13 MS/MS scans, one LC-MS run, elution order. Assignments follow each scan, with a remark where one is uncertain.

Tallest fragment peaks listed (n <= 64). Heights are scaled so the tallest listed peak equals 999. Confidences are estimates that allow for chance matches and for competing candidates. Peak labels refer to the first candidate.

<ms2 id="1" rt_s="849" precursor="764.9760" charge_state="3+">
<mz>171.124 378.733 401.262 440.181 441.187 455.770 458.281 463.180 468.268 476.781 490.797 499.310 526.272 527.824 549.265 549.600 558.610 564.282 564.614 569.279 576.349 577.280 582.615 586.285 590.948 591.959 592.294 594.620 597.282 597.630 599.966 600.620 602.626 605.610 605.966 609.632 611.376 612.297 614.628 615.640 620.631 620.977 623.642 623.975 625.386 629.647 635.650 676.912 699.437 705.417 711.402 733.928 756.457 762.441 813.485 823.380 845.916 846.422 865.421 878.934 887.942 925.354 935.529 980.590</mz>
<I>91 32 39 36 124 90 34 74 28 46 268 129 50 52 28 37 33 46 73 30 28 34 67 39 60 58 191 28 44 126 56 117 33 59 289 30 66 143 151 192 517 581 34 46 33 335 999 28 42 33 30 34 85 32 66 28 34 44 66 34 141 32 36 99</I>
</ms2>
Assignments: none
Call: no reliable match
Neutral mass: 2291.906 Da

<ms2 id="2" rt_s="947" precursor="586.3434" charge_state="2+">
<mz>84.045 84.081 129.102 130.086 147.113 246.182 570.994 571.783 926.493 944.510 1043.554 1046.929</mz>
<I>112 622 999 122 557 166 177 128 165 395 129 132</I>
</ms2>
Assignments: 84.045 -> immonium Q-NH3, 84.081 -> immonium K-NH3, 129.102 -> y1-H2O, 130.086 -> y1-NH3, 147.113 -> y1, 246.182 -> y2, 926.493 -> b8, 944.510 -> y8
Call: KVAK(+114.04)QDAAVK
How sure: probable
Formula: C50H90N16O16 | Mass error: +0.2 ppm | Backbone bonds with an ion: 3 of 9 | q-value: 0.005 | Neutral mass: 1170.672 Da | Order not fixed by the main ion series: K1-V2, A3-A8

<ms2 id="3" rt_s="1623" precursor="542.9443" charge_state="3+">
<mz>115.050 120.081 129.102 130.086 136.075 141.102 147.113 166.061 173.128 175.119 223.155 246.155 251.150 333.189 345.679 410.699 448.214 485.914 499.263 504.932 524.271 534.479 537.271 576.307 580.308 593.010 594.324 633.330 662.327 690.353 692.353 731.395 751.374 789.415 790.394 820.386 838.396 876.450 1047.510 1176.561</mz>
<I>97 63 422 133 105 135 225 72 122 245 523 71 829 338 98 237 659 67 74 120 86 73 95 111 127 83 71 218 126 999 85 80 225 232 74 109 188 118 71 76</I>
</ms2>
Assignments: none
Call: no peptide assigned
Neutral mass: 1625.811 Da

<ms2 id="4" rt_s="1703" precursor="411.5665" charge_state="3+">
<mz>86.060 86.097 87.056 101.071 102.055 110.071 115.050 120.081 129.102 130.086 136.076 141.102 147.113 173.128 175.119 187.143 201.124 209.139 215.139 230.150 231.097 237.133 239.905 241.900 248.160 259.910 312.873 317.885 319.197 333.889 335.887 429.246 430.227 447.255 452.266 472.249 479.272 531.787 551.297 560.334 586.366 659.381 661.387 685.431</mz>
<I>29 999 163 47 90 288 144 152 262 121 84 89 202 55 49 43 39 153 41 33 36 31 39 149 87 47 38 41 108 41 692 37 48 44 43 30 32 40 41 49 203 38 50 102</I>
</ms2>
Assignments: 86.097 -> immonium L/I, 101.071 -> immonium Q, 102.055 -> immonium E, 129.102 -> y1-H2O, 130.086 -> y1-NH3, 147.113 -> y1, 173.128 -> a2, 201.124 -> b2, 230.150 -> y2-H2O, 248.160 -> y2, 319.197 -> y3, 429.246 -> y4-H2O, 430.227 -> y4-NH3, 447.255 -> y4, 452.266 -> y7^2, 551.297 -> y9-H2O^2, 560.334 -> y5, 661.387 -> y6
Call: LSEK(+114.04)TLQATK
How sure: secure
Formula: C52H93N15O19 | Mass error: +0.4 ppm | Backbone bonds with an ion: 8 of 9 | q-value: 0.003 | Neutral mass: 1231.678 Da | Order not fixed by the main ion series: L1-S2

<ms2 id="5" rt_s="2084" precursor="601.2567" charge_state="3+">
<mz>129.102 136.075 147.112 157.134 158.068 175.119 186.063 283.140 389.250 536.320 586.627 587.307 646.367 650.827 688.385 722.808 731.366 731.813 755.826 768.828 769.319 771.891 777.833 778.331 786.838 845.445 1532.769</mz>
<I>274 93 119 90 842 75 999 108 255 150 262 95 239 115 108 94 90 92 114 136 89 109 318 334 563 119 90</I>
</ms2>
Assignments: none
Call: unidentified
Neutral mass: 1800.748 Da

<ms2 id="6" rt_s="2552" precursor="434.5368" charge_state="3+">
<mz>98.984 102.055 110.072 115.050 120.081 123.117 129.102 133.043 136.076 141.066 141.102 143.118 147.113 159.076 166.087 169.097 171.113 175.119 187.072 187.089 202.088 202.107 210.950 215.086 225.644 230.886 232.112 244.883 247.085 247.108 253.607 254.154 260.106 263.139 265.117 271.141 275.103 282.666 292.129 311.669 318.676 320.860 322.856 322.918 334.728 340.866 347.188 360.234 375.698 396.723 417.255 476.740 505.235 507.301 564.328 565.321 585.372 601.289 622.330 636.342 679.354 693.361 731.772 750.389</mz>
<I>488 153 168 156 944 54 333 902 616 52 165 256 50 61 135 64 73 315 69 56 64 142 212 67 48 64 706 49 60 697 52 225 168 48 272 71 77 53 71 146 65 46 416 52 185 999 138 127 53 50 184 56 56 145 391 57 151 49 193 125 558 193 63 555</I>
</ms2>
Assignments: 102.055 -> a1, 120.081 -> immonium F, 133.043 -> immonium C(cam), 136.076 -> immonium Y, 175.119 -> y1, 265.117 -> a2, 275.103 -> b2-H2O, 282.666 -> y3^2, 375.698 -> y5^2, 417.255 -> y2, 564.328 -> y3, 679.354 -> y4, 750.389 -> y5
Call: EYC(+57.02)VADFK(+114.04)R
How sure: favoured
Neutral mass: 1300.589 Da

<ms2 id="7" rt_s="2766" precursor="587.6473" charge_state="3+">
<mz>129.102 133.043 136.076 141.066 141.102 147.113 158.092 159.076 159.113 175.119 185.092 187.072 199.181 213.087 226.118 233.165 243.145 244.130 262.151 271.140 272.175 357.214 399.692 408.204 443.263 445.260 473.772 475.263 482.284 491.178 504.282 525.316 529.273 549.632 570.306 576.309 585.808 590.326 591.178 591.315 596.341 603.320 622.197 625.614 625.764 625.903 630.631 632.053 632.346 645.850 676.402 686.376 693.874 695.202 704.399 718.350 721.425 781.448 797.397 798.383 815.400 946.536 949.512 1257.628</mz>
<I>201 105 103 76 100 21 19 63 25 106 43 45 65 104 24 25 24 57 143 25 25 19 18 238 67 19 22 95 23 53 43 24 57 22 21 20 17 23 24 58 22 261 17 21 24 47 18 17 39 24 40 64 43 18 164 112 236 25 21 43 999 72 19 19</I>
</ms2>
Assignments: none
Call: unidentified
Neutral mass: 1759.920 Da

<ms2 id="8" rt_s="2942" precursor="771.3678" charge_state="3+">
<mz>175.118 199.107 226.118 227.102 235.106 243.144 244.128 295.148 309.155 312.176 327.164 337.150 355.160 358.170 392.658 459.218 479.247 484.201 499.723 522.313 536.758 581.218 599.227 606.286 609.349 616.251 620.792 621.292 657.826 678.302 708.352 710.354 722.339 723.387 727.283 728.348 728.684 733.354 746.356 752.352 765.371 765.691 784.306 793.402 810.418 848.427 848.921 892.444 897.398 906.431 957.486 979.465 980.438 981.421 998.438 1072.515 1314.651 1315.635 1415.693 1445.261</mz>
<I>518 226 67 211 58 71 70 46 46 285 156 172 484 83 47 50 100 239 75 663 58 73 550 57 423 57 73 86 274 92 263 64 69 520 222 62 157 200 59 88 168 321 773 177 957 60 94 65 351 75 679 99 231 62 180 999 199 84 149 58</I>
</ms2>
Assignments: none
Call: no confident match
Neutral mass: 2311.082 Da

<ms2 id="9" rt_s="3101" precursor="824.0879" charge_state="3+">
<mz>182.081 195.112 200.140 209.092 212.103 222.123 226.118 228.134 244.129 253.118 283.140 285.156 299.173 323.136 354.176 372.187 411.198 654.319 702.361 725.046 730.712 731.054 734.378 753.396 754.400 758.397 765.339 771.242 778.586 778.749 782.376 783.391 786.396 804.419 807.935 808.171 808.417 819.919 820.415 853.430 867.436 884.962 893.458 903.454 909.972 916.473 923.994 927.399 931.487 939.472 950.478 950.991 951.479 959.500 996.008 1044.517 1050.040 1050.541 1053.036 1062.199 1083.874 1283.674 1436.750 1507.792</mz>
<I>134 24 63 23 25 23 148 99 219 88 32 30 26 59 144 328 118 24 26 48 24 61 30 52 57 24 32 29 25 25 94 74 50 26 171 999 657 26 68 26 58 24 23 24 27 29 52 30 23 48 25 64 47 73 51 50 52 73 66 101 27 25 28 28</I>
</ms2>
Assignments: none
Call: unassigned
Neutral mass: 2469.242 Da

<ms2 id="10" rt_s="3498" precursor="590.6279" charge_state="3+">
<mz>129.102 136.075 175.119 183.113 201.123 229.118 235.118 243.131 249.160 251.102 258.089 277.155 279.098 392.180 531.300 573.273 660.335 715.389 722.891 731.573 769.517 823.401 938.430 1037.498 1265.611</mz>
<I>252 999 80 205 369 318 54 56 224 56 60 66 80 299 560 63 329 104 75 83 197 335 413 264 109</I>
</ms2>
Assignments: none
Call: none found
Neutral mass: 1768.862 Da

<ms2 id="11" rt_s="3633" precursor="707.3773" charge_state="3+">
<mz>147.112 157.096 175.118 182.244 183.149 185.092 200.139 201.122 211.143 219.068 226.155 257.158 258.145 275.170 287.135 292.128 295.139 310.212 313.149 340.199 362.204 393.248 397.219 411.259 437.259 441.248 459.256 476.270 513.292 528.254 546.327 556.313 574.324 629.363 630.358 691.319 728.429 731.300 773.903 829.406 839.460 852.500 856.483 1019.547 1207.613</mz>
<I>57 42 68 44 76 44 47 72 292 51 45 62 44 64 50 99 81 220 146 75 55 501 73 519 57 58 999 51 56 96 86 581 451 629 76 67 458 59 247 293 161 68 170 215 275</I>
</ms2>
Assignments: none
Call: no confident match
Neutral mass: 2119.110 Da

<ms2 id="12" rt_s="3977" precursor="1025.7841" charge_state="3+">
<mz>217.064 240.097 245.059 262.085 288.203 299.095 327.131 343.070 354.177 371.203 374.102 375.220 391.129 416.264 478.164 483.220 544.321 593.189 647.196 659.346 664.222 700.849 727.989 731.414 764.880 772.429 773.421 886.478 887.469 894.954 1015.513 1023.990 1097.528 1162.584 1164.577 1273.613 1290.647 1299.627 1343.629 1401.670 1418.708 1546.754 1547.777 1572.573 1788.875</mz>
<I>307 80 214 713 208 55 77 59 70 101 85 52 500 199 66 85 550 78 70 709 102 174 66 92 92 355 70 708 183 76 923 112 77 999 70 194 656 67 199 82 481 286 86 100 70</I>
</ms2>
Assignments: none
Call: no reliable match
Neutral mass: 3074.330 Da

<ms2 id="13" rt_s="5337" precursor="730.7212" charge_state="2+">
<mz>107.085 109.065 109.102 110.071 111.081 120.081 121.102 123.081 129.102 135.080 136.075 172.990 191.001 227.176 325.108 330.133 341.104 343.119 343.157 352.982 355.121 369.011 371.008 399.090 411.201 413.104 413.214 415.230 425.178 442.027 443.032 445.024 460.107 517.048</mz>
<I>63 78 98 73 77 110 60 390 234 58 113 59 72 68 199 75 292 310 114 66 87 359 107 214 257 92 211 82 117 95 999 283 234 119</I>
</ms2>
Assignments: none
Call: unidentified
Neutral mass: 1459.428 Da

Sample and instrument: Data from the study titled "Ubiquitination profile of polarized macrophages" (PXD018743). The sample comes from Mus musculus. Conditions of this sample: material: macrophages; treatment: lipopolysaccharide; extract: K-ε-GG ubiquitin remnant peptide enrichment. Protein digestion was performed with trypsin. The measurements used Q Exactive as the mass spectrometer and HCD for fragmentation.